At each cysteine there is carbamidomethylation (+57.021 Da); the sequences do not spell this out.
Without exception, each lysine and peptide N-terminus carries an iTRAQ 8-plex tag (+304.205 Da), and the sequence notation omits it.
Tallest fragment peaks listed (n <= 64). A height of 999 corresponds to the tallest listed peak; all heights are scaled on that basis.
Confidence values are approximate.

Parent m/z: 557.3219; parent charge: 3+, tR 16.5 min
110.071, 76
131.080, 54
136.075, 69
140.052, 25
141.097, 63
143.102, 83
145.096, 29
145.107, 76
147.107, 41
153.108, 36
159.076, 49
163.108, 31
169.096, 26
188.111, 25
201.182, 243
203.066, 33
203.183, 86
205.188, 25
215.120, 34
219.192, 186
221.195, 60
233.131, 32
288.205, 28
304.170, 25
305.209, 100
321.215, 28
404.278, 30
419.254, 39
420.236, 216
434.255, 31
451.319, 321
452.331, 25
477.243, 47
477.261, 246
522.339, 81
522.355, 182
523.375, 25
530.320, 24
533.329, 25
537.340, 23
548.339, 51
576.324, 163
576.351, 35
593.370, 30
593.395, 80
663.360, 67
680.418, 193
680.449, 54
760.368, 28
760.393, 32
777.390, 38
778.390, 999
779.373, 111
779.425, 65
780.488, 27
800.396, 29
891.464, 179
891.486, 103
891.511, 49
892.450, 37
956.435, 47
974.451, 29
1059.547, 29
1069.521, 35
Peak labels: 451.319 [y1 +K]; 522.355 [y2 +A]; 593.395 [y3 +A]; 680.418 [y4 +S]; 420.236 [b1 +D]; 477.261 [b2 +G]; 576.324 [b3 +V]; 663.360 [b4 +S]; 778.390 [b5 +D]; 891.464 [b6 +I]; 760.368 [b5-H2O]; 1059.547 [b8-H2O]; 548.339 [a3]; 131.080 [int SA-CO]; 159.076 [int SA]; 203.066 [int SD]
Peptide candidates:
1. DGVSDIVSAAK (confidence 0.99)
PTMs: only the fixed ones
Calculated mass: 1668.9508 Da
Intensity explained: 54%

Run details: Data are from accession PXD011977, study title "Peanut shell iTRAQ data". organism=Arachis hypogaea. Proteins were proteolysed with trypsin. The spectra were recorded on TripleTOF 5600.